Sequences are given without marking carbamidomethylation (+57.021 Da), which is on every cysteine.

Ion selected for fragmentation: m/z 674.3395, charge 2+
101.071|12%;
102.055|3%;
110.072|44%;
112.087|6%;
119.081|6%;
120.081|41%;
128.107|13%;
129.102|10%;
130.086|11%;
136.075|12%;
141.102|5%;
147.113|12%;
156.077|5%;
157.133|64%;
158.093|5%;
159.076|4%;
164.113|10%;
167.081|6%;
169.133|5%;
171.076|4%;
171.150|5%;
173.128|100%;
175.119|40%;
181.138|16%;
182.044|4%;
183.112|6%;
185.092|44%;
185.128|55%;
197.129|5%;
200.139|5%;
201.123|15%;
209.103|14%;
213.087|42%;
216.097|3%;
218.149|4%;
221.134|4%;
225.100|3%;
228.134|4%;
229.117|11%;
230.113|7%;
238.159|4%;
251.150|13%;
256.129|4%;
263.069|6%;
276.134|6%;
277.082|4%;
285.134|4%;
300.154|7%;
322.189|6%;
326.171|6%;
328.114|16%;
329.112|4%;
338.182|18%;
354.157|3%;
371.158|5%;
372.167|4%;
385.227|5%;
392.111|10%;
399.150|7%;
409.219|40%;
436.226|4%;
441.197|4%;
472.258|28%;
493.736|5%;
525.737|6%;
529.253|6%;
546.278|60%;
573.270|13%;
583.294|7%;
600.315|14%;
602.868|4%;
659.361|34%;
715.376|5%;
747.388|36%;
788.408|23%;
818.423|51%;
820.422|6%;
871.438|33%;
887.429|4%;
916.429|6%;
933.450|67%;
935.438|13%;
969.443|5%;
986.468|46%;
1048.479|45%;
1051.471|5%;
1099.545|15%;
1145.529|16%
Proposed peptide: LALDM[+15.9949]EIHAYR - 99%
Modified residues: oxidation on M5 | Molecular formula: C59H94N16O18S | Theoretical neutral mass: 1346.6653 Da | Share of listed intensity explained: 41% | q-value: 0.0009 | Protein match: Prelamin-A/C (LMNA, P02545) | Location: 367-377 | Protein's organism: Homo sapiens | Residues whose order the peaks leave open: L1-A2
What each peak is: immonium E 102.06, immonium H 110.07, immonium R-NH3 112.09, immonium Y 136.08, a2 157.13, y1-NH3 158.09, y1 175.12, b2 185.13, int ALD 300.15, int IHA 322.19, y2 338.18, int HAY 372.17, int DM[+15.9949]E 392.11, y3 409.22, y8-CH4SO++ 493.74, y8++ 525.74, y4-NH3 529.25, y4 546.28, y9-H2O++ 573.27, y5 659.36, y6 788.41, y7-CH4SO 871.44, y7 935.44, y8-CH4SO 986.47, y9-CH4SO 1099.55

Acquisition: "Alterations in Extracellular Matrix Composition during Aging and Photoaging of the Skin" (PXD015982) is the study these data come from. The sample was obtained from Homo sapiens. Sample details: material: skin, inner arm (sun-protected). Protein cleavage by trypsin. These spectra were measured on LTQ Orbitrap Velos.